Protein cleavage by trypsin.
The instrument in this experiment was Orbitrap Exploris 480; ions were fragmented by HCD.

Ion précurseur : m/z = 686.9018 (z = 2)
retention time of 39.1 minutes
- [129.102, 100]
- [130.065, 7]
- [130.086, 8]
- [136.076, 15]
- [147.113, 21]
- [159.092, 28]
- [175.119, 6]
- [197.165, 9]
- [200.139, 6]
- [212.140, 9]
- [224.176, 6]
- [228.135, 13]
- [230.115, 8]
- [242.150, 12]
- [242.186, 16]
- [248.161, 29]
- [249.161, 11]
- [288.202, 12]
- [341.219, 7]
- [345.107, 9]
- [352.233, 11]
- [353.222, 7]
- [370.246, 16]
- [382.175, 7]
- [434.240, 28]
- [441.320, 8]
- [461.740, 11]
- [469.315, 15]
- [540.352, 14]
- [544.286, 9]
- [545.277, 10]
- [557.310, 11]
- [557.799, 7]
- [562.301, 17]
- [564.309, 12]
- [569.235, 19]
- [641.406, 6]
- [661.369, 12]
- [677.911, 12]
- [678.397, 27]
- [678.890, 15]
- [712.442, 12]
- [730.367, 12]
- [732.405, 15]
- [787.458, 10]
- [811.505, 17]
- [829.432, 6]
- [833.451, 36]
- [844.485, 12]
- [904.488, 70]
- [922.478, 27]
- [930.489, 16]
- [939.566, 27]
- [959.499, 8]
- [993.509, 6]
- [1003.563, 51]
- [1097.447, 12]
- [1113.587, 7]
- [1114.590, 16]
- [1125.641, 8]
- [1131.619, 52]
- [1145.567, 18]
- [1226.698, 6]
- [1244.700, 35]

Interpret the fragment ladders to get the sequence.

Converting the precursor at m/z 686.9018 (2+) to neutral mass gives 1371.789 Da.

Reading the y ions from the C-terminus, with water plus a proton (19.018) as the start:
y1 147.113: +128.095 = K
y2 248.161: +101.048 = T
y3 434.240: +186.079 = W
y4 562.301: +128.061 = Q
y5 661.369: +99.068 = V
y6 732.405: +71.036 = A
y7 833.451: +101.046 = T
y8 904.488: +71.037 = A
y9 1003.563: +99.075 = V
y10 1131.619: +128.056 = Q
y11 1244.700: +113.081 = L/I
How far from the last y ion to MH+? 128.10 = K

b ladder (N-terminus first), start = proton (1.007):
b2 242.186: +241.179 = possibly K + L/I
b3 370.246: +128.060 = Q
b4 469.315: +99.069 = V
b5 540.352: +71.037 = A
b6 641.406: +101.054 = T
b7 712.442: +71.036 = A
b8 811.505: +99.063 = V
b9 939.566: +128.061 = Q
b10 1125.641: +186.075 = W
b11 1226.698: +101.057 = T
Between the last b ion and the whole peptide (MH+ - H2O): 128.09 = K

Calculated mass 1371.787 Da; matched peptide KLQVATAVQWTK. The masses do not tell L from I, so that choice is not read from the ladders.

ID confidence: 0.99
Assignments:
mz,ion
129.102,y1-H2O
130.086,y1-NH3
147.113,y1
159.092,W immonium
200.139,internal QV-CO
224.176,b2-H2O
228.135,internal QV
242.150,internal LQ
242.186,b2
248.161,y2
341.219,internal LQV
352.233,b3-H2O
353.222,b3-NH3
370.246,b3
434.240,y3
441.320,a4
469.315,b4
540.352,b5
544.286,y4-H2O
545.277,y4-NH3
557.310,y10-H2O²⁺
557.799,y10-NH3²⁺
562.301,y4
641.406,b6
661.369,y5
678.397,precursor-NH3²⁺
712.442,b7
732.405,y6
811.505,b8
833.451,y7
904.488,y8
939.566,b9
1003.563,y9
1114.590,y10-NH3
1125.641,b10
1131.619,y10
1226.698,b11
1244.700,y11